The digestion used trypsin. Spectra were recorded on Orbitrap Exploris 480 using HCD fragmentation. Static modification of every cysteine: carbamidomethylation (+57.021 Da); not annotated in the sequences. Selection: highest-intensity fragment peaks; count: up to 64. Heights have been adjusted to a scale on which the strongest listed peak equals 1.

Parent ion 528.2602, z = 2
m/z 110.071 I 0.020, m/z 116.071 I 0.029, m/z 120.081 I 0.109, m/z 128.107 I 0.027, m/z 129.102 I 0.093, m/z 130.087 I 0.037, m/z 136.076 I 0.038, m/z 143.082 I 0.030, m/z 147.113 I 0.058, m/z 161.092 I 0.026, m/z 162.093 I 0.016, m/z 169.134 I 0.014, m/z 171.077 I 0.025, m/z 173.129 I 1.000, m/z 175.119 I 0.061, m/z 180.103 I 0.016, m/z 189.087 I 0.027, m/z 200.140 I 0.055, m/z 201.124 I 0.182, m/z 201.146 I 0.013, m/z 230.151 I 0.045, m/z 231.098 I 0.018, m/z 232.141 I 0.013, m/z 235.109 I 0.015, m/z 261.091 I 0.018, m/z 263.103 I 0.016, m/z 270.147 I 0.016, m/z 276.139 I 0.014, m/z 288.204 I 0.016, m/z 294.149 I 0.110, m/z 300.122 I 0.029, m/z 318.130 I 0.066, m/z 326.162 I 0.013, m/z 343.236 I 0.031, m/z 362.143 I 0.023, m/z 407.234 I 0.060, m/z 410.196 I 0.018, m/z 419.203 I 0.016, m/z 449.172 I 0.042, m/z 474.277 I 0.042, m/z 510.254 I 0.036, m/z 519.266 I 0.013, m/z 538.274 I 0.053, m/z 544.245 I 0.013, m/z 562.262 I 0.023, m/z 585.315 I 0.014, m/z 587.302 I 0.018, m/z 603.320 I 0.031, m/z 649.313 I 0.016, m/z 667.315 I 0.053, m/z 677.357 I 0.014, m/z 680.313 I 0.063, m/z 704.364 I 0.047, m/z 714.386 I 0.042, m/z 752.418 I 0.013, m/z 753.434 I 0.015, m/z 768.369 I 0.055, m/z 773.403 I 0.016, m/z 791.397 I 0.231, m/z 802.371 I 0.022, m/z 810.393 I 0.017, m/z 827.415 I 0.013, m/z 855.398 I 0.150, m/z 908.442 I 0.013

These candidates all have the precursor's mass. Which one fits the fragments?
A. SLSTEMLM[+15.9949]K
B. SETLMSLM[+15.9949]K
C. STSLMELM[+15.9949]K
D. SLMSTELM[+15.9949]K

SLSTEMLM[+15.9949]K, option A.

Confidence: 99%
Fragment ions: {"y1-H2O": 129.102, "y1-NH3": 130.087, "y1": 147.113, "ST-CO internal": 161.092, "ST-H2O internal": 171.077, "a2": 173.129, "ST internal": 189.087, "b2": 201.124, "y2-CH4SO": 230.151, "TE internal": 231.098, "EM internal": 261.091, "b3-H2O": 270.147, "y2-H2O": 276.139, "y2": 294.149, "STE-H2O internal": 300.122, "STE internal": 318.130, "y3-CH4SO": 343.236, "y3": 407.234, "STEM internal": 449.172, "y4-CH4SO": 474.277, "y4": 538.274, "y5-CH4SO": 603.320, "y5-H2O": 649.313, "y5": 667.315, "y6-CH4SO": 704.364, "y6": 768.369, "y7-CH4SO": 791.397, "y7": 855.398}